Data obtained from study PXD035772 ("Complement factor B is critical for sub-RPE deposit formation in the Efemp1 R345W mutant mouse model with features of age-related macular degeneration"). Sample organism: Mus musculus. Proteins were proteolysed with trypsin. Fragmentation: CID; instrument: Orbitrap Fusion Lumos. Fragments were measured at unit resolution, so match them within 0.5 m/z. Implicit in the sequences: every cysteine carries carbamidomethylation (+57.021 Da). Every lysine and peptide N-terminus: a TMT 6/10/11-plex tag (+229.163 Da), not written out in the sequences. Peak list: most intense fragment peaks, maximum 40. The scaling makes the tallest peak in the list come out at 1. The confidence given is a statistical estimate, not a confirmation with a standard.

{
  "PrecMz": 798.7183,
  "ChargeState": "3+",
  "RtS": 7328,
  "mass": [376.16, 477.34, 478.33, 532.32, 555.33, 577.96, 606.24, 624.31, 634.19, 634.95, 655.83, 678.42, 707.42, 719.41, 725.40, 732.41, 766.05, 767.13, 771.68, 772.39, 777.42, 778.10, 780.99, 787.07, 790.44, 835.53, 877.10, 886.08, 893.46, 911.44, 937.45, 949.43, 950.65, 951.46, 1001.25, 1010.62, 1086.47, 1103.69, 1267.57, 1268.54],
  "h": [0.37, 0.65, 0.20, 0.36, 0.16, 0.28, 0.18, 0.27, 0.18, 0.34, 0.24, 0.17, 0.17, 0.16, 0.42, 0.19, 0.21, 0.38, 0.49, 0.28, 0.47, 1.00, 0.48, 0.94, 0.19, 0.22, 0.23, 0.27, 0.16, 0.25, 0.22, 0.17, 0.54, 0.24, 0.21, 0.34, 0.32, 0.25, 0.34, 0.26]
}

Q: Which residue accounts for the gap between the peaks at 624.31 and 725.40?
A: The interval measures 101.09 and matches threonine (T), residue mass 101.05.

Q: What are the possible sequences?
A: VFAENM[+15.9949]CGLSEDATM[+15.9949]TK - confident, 99%

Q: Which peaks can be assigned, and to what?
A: 376.16 is y1, 477.34 is y2, 478.33 is y2+i, 555.33 is y8-H2O(2+), 577.96 is b8(2+), 606.24 is y3-H2O, 624.31 is y3, 634.19 is b9(2+), 707.42 is y4-H2O, 725.40 is y4, 772.39 is b5-H2O, 790.44 is b5, 835.53 is b13(2+), 877.10 is b14-H2O(2+), 886.08 is b14(2+), 893.46 is y6-H2O, 911.44 is y6, 937.45 is b6, 1267.57 is b9, 1268.54 is b9+i

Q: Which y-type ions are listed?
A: y1, y2, y3, y4 and y6.

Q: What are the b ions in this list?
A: b5, b6, b8, b9, b13 and b14.

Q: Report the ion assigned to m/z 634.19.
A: At m/z 634.19 the ion is b9(2+), which denotes the first 9 residues (VFAENMCGL), charge 2+.